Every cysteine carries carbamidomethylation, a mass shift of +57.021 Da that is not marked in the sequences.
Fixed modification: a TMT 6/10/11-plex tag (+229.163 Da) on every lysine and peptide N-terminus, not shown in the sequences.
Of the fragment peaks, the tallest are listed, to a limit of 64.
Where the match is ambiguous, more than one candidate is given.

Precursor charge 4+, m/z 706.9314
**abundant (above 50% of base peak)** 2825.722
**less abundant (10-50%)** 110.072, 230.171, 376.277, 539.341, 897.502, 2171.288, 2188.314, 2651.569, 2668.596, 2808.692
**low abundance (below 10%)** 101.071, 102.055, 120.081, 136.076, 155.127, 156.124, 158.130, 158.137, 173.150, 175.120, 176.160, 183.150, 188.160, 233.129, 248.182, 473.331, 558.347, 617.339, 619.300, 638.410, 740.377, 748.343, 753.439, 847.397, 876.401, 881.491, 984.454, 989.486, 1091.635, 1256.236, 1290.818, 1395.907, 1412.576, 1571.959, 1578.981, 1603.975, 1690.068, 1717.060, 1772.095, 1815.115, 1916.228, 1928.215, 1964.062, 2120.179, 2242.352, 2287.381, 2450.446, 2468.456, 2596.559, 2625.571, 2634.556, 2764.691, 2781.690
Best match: PTRPTDKPLRLPLQDVYK
Probability correct: 0.90
Alternative assignments: none close
Modifications: only the fixed ones
Matched intensity: 23%
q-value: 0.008
Residues the ladder does not order: P1-D6, K7-L11, P12-L13
Peak identities: {"230.171": "tag ion", "897.502": "b6", "376.277": "y1", "539.341": "y2", "1928.215": "y12", "638.410": "y3", "136.076": "Y immonium", "1717.060": "b11-NH3", "1603.975": "b10-NH3", "753.439": "y4", "101.071": "Q immonium", "881.491": "y5", "1091.635": "y7"}

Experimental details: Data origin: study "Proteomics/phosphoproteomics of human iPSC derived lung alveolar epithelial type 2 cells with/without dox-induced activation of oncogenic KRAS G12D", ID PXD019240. The sample comes from Homo sapiens. Sample details: strain: iPSC line with NKX2-1 GFP and SFTPC tdTomato reporters; material: iPSC-derived alveolar epithelial type 2 cells; genotype: doxycycline-inducible KRAS G12D in AAVS1; extract: whole proteome; tmt mix: doxycycline vs vehicle. The digest was prepared with trypsin. Instrument for these spectra: Q Exactive HF-X. Multiply charged fragments may be listed at their singly charged m/z, since the data were charge-deconvoluted.